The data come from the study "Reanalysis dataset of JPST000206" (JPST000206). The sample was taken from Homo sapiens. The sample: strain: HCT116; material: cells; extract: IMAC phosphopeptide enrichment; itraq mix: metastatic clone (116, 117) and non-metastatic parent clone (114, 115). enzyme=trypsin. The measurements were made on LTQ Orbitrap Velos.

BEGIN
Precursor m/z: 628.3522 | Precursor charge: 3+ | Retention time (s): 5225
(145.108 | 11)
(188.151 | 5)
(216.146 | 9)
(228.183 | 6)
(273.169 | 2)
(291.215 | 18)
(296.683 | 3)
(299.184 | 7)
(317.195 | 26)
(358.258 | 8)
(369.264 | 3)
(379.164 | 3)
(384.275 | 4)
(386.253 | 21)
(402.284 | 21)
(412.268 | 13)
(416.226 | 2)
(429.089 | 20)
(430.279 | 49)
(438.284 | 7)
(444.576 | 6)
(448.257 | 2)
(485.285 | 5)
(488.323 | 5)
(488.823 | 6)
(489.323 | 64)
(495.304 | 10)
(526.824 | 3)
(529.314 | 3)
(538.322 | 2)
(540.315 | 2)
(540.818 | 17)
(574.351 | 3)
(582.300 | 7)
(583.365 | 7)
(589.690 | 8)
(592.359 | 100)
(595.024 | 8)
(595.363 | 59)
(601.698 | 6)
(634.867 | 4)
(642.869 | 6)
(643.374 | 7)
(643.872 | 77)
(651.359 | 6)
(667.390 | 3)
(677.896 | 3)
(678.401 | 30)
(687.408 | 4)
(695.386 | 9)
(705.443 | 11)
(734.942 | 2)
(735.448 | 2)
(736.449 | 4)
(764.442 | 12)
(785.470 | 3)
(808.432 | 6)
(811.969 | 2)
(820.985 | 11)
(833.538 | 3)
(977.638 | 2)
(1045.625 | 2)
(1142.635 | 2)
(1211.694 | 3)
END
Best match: [+144.1021]-ATLPS[+79.9663]PDK[+144.1021]LPGFK[+144.1021] [0.99]
PTMs: an iTRAQ 4-plex tag on the N-terminus, phosphorylation on S5, an iTRAQ 4-plex tag on K8 and an iTRAQ 4-plex tag on K13
Elemental formula: C76[13C]9H140N18[15N]3O24P
Calculated monoisotopic mass: 1882.0331 Da
Matched intensity: 63%
Bonds covered: 10 of 12
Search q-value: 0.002
Measured neutral mass: 1882.035 Da
Marked peaks:
- y1+, 291.215
- y2+, 438.284
- y3+, 495.304
- y4+, 592.359
- y4++, 296.683
- y5+, 705.443
- y6+, 977.638
- y6++, 489.323
- y8++, 595.363
- b1+, 216.146
- b2+, 317.195
- b3+, 430.279
- y4-H2O+, 574.351
- y7-NH3++, 538.322
- y10-H3PO4++, 678.401
- y11-H3PO4++, 734.942
- y12-H3PO4++, 785.470
- b2-H2O+, 299.184
- b3-H2O+, 412.268
- b7-H3PO4+, 808.432
- b8-H3PO4++, 540.818
- a1+, 188.151
- a3+, 402.284
- internal PDK[+144.1021], 485.285
- intact tag, 145.108
- y11-H3PO4++ isotope, 735.448